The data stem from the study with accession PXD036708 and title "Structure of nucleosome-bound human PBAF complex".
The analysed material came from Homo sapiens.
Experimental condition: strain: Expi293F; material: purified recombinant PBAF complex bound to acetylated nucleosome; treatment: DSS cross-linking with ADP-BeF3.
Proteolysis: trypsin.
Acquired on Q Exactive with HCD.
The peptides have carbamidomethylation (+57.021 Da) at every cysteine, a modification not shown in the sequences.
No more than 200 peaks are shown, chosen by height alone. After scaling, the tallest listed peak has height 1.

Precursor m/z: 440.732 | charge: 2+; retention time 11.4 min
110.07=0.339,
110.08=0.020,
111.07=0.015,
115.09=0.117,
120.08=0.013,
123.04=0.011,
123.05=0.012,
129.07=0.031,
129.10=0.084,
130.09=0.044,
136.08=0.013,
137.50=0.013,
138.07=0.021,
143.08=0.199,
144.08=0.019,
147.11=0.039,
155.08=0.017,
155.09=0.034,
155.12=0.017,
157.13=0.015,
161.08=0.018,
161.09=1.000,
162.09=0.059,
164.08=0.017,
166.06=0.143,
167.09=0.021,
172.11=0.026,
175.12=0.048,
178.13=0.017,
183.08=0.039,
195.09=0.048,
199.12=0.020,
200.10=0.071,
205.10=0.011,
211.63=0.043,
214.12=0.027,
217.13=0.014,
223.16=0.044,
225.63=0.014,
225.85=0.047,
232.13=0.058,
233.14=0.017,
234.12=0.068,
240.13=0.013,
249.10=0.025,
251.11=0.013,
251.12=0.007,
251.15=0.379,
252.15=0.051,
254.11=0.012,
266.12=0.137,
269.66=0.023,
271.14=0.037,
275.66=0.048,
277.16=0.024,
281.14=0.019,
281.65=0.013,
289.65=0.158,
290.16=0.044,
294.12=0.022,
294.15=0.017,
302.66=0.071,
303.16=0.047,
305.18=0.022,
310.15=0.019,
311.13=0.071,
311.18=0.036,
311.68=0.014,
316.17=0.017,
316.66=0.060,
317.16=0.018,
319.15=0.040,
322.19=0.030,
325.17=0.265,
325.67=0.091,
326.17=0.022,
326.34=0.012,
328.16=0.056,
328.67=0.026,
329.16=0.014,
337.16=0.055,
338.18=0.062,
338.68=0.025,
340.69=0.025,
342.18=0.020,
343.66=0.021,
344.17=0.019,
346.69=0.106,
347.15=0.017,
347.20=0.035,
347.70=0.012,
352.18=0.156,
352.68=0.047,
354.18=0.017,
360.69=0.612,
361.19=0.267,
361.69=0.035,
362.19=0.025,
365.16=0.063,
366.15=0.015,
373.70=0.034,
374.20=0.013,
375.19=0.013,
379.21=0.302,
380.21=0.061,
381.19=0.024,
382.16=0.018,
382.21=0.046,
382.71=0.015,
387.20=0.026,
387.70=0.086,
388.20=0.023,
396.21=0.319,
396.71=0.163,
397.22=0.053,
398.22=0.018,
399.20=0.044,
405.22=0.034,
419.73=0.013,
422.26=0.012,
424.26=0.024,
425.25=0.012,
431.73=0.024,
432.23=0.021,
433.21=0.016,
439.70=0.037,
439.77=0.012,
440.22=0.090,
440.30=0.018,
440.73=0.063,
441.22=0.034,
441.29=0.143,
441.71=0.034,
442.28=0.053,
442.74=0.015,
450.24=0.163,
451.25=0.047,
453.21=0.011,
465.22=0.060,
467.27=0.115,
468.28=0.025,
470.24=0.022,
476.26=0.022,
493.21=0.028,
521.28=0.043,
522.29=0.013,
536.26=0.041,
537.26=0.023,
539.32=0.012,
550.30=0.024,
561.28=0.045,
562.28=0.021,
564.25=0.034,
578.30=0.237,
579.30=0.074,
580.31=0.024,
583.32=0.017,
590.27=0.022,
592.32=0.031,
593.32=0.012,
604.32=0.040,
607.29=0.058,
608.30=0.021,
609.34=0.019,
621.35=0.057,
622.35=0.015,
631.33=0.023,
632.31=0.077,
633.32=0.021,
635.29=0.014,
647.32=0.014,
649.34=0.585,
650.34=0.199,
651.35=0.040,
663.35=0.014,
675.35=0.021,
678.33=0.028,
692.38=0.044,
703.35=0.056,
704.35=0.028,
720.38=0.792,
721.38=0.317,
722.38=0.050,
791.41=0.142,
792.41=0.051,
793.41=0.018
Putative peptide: IHQAQAAAA, 99%
PTMs: none | Bond coverage: 7 of 8 | Protein match: Nuclear factor related to kappa-B-binding protein (NFRKB, Q6P4R8) | Species: Homo sapiens | Precursor neutral mass: 879.449 Da | Specificity: one end was not made by the enzyme
Matched peaks: 110.07 immonium H, 111.07 immonium H isotope, 143.08 y2-H2O, 144.08 y2-H2O isotope, 161.09 y2, 162.09 y2 isotope, 172.11 internal QA-CO, 200.10 internal QA, 214.12 y3-H2O, 223.16 a2, 225.63 b4 2+, 232.13 y3, 233.14 b2-H2O, 251.15 b2, 252.15 b2 isotope, 266.12 internal HQ, 271.14 internal AQA, 281.14 b5-NH3 2+, 289.65 b5 2+, 290.16 b5 2+ isotope, 316.17 b6-H2O 2+, 316.66 b6-NH3 2+, 317.16 b6-NH3 2+ isotope, 325.17 b6 2+, 325.67 b6 2+ isotope, 326.17 b6 2+ 2nd isotope, 328.16 internal QAQ, 329.16 internal QAQ isotope, 337.16 internal HQA, 342.18 internal AQAA, 352.18 b7-NH3 2+, 352.68 b7-NH3 2+ isotope, 360.69 b7 2+, 361.19 b7 2+ isotope, 361.69 b7 2+ 2nd isotope, 379.21 b3, 380.21 b3 isotope, 387.20 b8-H2O 2+, 387.70 b8-NH3 2+, 388.20 b8-NH3 2+ isotope, 396.21 b8 2+, 396.71 b8 2+ isotope, 399.20 internal QAQA, 431.73 p-H2O 2+, 432.23 b4-H2O, 433.21 b4-NH3, 440.73 p 2+, 450.24 b4, 451.25 b4 isotope, 465.22 internal HQAQ, 550.30 a5, 561.28 b5-NH3, 562.28 b5-NH3 isotope, 578.30 b5, 579.30 b5 isotope, 580.31 b5 2nd isotope, 621.35 a6, 622.35 a6 isotope, 631.33 b6-H2O, 632.31 b6-NH3, 633.32 b6-NH3 isotope, 649.34 b6, 650.34 b6 isotope, 651.35 b6 2nd isotope, 692.38 a7, 703.35 b7-NH3, 704.35 b7-NH3 isotope, 720.38 b7, 721.38 b7 isotope, 722.38 b7 2nd isotope, 791.41 b8, 792.41 b8 isotope, 793.41 b8 2nd isotope